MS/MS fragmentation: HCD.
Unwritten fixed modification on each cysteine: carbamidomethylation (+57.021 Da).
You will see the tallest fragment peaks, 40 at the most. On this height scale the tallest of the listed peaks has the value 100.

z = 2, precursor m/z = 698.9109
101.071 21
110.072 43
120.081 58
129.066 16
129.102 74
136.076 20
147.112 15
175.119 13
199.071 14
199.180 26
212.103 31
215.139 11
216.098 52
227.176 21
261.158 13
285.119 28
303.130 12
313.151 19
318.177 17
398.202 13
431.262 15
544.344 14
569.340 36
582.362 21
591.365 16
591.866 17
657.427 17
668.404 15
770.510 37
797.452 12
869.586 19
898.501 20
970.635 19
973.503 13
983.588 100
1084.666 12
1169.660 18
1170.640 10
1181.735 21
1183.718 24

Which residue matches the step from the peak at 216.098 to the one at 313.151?
Observed 97.053, residue mass 97.053, matched to proline (P).

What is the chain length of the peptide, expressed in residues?
Residues: 13.

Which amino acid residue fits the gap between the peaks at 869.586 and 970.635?
A gap of 101.049 fits threonine (T), residue mass 101.048.

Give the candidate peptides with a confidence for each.
TNPNTVIILIGNK (confidence 99%)

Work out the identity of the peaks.
147.112 -> y1, 261.158 -> y2, 318.177 -> y3, 431.262 -> y4, 544.344 -> y5, 657.427 -> y6, 770.510 -> y7, 869.586 -> y8, 970.635 -> y9, 1084.666 -> y10, 1181.735 -> y11, 591.365 -> y11^2, 216.098 -> b2, 313.151 -> b3, 129.102 -> y1-18, 582.362 -> y11-18^2, 199.071 -> b2-17, 591.866 -> y11^2 13C